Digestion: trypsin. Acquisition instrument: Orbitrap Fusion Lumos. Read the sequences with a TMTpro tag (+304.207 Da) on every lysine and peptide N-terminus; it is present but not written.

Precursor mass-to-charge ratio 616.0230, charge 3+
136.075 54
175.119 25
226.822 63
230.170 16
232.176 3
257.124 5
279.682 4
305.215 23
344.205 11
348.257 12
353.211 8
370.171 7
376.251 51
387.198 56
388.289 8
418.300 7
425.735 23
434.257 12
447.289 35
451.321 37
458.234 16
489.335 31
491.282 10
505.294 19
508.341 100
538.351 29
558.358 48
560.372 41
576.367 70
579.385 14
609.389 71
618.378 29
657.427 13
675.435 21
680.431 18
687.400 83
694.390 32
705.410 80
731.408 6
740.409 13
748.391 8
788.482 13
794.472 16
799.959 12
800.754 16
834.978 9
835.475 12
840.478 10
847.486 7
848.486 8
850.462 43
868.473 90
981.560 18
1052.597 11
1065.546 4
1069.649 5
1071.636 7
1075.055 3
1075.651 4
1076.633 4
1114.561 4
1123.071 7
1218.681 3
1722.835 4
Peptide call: EALSYLANATGK
Confidence: secure, 99%
Competing matches: -
Modifications: only the fixed ones
Molecular formula: C70[13C]14H138N16[15N]4O25
Monoisotopic mass: 1845.0493 Da
Matched intensity: 48%
Bonds covered: 11 of 11
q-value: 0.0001
Order taken from the database: none
Labelled peaks: 451.32 [y1]; 508.34 [y2]; 609.39 [y3]; 680.43 [y4]; 794.47 [y5]; 434.26 [b1]; 505.29 [b2]; 618.38 [b3]; 705.41 [b4]; 868.47 [b5]; 981.56 [b6]; 1052.60 [b7]; 848.49 [y6-NH3]; 687.40 [b4-H2O]; 850.46 [b5-H2O]; 840.48 [a5]; 257.12 [internal ANA]; 136.08 [Imm-Y]; 305.22 [cleaved tag]